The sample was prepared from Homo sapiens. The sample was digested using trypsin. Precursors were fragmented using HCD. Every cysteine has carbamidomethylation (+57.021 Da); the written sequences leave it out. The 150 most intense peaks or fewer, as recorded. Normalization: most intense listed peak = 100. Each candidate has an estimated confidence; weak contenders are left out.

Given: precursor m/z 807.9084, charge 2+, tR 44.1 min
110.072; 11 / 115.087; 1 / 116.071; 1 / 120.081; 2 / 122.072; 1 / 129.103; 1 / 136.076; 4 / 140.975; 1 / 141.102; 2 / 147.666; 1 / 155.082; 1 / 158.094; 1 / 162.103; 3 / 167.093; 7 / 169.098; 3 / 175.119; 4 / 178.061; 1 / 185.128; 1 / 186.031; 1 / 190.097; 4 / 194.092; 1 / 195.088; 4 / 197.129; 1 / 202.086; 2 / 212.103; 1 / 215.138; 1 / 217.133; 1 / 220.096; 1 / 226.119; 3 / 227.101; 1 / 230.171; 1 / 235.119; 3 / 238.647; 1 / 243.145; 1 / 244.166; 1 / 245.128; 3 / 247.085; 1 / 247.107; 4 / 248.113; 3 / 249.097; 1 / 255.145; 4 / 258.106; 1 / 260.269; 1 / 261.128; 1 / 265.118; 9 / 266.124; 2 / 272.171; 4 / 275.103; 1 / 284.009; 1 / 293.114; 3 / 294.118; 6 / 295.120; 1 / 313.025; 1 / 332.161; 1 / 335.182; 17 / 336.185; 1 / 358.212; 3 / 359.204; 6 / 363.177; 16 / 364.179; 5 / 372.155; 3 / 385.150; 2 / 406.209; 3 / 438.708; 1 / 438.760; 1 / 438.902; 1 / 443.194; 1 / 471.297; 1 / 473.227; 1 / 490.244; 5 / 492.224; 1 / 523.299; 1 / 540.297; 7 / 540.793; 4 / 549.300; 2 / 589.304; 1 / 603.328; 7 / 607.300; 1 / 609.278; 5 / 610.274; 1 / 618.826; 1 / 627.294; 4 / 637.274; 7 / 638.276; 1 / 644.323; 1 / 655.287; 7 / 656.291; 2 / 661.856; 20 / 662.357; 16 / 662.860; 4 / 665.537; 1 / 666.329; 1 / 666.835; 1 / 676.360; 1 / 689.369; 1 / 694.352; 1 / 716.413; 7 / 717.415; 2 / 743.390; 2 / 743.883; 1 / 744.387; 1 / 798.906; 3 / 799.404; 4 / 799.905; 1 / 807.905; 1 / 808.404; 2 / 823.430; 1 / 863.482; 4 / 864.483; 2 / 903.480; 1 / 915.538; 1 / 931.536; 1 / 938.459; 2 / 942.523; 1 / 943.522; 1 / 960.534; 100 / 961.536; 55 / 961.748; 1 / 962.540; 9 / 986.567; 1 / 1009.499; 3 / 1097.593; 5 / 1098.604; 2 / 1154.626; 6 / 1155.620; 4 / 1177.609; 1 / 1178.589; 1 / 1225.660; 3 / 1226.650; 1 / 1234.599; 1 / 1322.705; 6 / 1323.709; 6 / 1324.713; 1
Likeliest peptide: EYPAGHPFLLMSPR - near certain
Calculated monoisotopic mass: 1613.8024 Da; Precursor mass error: -0.1 ppm; Taxon: Homo sapiens
Peak labels:
110.072,immonium H
120.081,immonium F
136.076,immonium Y
141.102,int PA-CO
158.094,y1-NH3
167.093,int GH-CO
169.098,int PA
175.119,y1
195.088,int GH
217.133,int PF-CO
226.119,int PAG
235.119,int HP
245.128,int PF
255.145,y2-NH3
265.118,a2
266.124,int AGH
272.171,y2
275.103,b2-H2O
293.114,b2
332.161,int YPA
358.212,int PFL
359.204,y3
363.177,int PAGH
364.179,int PAGH isotope
372.155,b3-H2O
443.194,b4-H2O
471.297,int PFLL
490.244,y4
540.297,y9-H2O++
549.300,y9++
603.328,y5
607.300,int PAGHPF
637.274,b6-H2O
638.276,b6-H2O isotope
655.287,b6
656.291,b6 isotope
661.856,y12++
662.357,y12++ isotope
662.860,y12++ 2nd isotope
689.369,int PFLLMS
716.413,y6
717.415,y6 isotope
743.390,y13++
798.906,parent-H2O++
799.404,parent-H2O++ isotope
799.905,parent-H2O++ 2nd isotope
807.905,parent++
808.404,parent++ isotope
863.482,y7
864.483,y7 isotope
942.523,y8-H2O
943.522,y8-H2O isotope
960.534,y8
961.536,y8 isotope
962.540,y8 2nd isotope
1097.593,y9
1098.604,y9 isotope
1225.660,y11
1322.705,y12
1323.709,y12 isotope
1324.713,y12 2nd isotope